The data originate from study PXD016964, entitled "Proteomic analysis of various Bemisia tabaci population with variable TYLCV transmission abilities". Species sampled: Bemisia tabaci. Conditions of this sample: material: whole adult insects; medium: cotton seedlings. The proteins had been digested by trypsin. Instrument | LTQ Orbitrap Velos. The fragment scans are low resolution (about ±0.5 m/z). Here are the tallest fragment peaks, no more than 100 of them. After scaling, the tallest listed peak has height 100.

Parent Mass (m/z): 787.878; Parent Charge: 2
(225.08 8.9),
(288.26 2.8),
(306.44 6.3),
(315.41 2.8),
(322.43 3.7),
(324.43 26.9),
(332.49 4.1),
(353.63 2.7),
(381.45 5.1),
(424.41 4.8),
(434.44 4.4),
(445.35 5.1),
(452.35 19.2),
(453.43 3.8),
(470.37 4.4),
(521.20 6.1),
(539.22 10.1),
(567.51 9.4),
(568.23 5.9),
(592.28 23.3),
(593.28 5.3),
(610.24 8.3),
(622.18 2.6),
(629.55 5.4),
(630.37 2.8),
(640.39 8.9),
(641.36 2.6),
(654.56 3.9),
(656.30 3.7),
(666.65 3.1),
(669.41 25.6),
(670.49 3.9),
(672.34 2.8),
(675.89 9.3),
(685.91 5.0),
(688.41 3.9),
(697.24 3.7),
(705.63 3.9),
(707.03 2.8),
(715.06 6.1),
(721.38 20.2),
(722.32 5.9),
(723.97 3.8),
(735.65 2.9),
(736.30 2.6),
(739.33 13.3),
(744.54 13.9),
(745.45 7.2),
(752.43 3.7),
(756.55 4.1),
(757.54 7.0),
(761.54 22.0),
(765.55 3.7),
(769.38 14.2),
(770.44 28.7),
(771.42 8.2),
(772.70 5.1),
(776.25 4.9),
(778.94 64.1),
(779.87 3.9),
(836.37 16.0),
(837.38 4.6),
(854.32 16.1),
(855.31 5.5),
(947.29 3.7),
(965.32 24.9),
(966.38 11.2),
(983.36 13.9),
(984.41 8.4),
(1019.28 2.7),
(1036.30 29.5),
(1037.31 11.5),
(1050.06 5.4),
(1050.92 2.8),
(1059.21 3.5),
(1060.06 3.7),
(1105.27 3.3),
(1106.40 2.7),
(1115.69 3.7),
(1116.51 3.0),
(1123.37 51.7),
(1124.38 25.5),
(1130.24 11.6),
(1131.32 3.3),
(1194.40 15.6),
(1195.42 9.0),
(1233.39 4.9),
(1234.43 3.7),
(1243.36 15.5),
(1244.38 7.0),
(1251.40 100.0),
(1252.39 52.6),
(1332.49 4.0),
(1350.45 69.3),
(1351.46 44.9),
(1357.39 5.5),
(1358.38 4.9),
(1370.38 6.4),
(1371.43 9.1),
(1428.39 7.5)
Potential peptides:
  SHVGASAEDEFLNAK, probability 0.99
Mods: none
Formula: C67H103N19O25
Theoretical neutral mass: 1573.7372 Da
Intensity explained: 68%
Cleavages seen: 13 of 14
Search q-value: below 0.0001
Source protein: Uncharacterized protein (BEMITA_LOCUS3698, A0A9P0A5B5)
Residues: 153-167
Organism: Bemisia tabaci
Measured neutral mass: 1573.741 Da
Interpreted peaks:
b2	225.08
y4	445.35
b5	452.35
b5 M+1	453.43
b6-H2O	521.20
b6	539.22
y5	592.28
y5 M+1	593.28
b7	610.24
y13++	675.89
y6	721.38
y6 M+1	722.32
b8	739.33
y14++	744.54
p-H2O++	778.94
y7	836.37
y7 M+1	837.38
b9	854.32
b9 M+1	855.31
y8-H2O	947.29
y8 or b10-H2O	965.32
b10	983.36
b10 M+1	984.41
y9-NH3	1019.28
y9	1036.30
y9 M+1	1037.31
y10	1123.37
y10 M+1	1124.38
b11	1130.24
b11 M+1	1131.32
y11	1194.40
y11 M+1	1195.42
y12-H2O	1233.39
b12	1243.36
b12 M+1	1244.38
y12	1251.40
y12 M+1	1252.39
y13-H2O	1332.49
y13	1350.45
y13 M+1	1351.46
b13	1357.39
b13 M+1	1358.38